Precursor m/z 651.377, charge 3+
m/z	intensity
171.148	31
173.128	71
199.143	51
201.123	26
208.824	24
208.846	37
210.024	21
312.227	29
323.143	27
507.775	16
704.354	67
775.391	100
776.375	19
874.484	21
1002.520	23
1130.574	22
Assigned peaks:
y6	704.354
y7	775.391
y9	1002.520
y11	1130.574
b2	199.143
b3	312.227
a2	171.148
Leading candidate: VVIIGAGIVGANLADELTAR
Posterior probability: 90%
Lower-ranked matches: none
Modified residues: none | Chemical formula: C86H150N24O27 | Calculated monoisotopic mass: 1951.1102 Da | Share of listed intensity explained: 55% | Cleavages seen: 6 of 19 | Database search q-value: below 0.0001 | Organism: Amycolatopsis mediterranei | Measured neutral mass: 1951.109 Da | Order not shown by the fragments: I4-V9, G10-A11, N12-L13, D15-R20

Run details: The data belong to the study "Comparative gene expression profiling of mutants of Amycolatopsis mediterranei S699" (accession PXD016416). Sample organism: Amycolatopsis mediterranei S699. Conditions of this sample: material: cells. Digestion enzyme: trypsin. Instrument = Q Exactive.